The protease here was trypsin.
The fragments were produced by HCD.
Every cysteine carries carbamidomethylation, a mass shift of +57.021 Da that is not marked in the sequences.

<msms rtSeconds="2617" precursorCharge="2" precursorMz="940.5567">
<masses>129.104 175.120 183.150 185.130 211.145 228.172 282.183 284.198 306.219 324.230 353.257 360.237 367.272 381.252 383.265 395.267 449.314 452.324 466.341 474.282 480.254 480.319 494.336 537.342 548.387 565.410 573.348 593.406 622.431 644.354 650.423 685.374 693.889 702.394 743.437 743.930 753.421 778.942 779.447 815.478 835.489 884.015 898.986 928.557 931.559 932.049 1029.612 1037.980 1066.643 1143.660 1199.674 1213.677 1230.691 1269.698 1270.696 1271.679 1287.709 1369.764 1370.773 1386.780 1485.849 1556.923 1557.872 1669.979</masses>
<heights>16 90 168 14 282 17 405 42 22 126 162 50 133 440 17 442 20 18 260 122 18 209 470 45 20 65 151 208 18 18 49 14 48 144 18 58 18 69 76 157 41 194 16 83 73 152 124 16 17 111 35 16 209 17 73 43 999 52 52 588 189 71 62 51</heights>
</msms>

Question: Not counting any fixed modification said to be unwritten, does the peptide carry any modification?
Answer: No modifications to list.

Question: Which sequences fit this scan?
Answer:
1) LPLAVVGSNTIIEVNGKR | 0.99

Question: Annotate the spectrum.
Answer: 1287.709 (y(12)) | 1386.780 (y(13)) | 494.336 (b(5)) | 395.267 (b(4)) | 381.252 (internal-PLAV) | 282.183 (internal-PLA) | 211.145 (b(2)) | 466.341 (a(5)) | 1230.691 (y(11)) | 480.319 (internal-PLAVV) | 593.406 (b(6)) | 884.015 (y(17)^2) | 1485.849 (y(14)) | 183.150 (a(2)) | 815.478 (y(7)) | 932.049 (parent-NH3^2) | 573.348 (y(5)) | 702.394 (y(6)) | 367.272 (a(4)) | 324.230 (b(3)) | 1029.612 (y(9)) | 474.282 (y(4)) | 1143.660 (y(10)) | 175.120 (y(1)) | 928.557 (y(8)) | 779.447 (y(15)^2 isotope) | 931.559 (parent-H2O^2) | 778.942 (y(15)^2) | 565.410 (a(6)) | 1370.773 (y(13)-NH3 isotope) | 1369.764 (y(13)-NH3) | 1669.979 (y(16)) | 360.237 (y(3)) | 650.423 (b(7)) | 693.889 (y(13)^2) | 537.342 (internal-PLAVVG) | 284.198 (internal-LAV) | 835.489 (y(16)^2) | 306.219 (b(3)-H2O) | 644.354 (y(12)^2) | 622.431 (a(7)) | 1269.698 (y(12)-H2O) | 383.265 (internal-LAVV) | 685.374 (y(6)-NH3) | 185.130 (internal-LA)

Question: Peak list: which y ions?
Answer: y1, y3, y4, y5, y6, y7, y8, y9, y10, y11, y12, y13, y14, y15, y16 and y17.

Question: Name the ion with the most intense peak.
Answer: For m/z 1287.709, the assignment is y(12): the last 12 residues (GSNTIIEVNGKR), charge 1+.

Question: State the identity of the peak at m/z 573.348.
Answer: That's y(5) at m/z 573.348, in other words the last 5 residues (VNGKR), charge 1+.